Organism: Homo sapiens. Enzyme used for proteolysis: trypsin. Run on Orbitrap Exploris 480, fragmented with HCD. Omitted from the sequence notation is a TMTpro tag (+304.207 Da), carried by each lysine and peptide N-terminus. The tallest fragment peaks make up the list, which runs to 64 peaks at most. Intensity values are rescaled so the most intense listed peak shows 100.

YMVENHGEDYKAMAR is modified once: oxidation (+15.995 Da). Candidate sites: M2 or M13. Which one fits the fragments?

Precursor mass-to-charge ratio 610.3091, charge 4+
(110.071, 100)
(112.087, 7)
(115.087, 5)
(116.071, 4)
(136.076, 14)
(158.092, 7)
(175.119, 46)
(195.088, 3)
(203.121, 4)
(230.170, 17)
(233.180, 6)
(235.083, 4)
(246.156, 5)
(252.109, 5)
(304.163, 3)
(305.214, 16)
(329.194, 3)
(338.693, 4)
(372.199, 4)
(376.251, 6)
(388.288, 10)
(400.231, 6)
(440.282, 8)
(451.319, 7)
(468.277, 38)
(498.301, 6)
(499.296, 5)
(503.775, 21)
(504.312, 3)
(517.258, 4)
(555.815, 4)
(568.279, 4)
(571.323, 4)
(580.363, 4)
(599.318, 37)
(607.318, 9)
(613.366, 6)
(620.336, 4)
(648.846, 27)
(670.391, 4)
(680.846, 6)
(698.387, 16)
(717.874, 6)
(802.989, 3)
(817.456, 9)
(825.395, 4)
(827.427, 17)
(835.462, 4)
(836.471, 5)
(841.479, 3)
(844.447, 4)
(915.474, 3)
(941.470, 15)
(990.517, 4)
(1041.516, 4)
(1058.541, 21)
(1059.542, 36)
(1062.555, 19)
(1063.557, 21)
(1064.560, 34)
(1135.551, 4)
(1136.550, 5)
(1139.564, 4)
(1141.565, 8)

b2 at 599.318, b3 at 698.387 and b4 at 827.427: consistent with M13, not with M2. Result: site M13, YMVENHGEDYKAM[Oxidation]AR.

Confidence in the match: near certain
Peak labels: y1 at 175.119; y2 at 246.156; y9++ at 680.846; b1 at 468.277; b2 at 599.318; b3 at 698.387; b4 at 827.427; b5 at 941.470; b7 at 1135.551; b7++ at 568.279; y1-NH3 at 158.092; y3-CH4SO at 329.194; y4-CH4SO at 400.231; y9-CH4SO++ at 648.846; a1 at 440.282; a2 at 571.323; a3 at 670.391; int HG at 195.088; int NH at 252.109; Imm-H at 110.071; Imm-R-NH3 at 112.087; Imm-Y at 136.076; intact tag at 305.214; b7 13C at 1136.550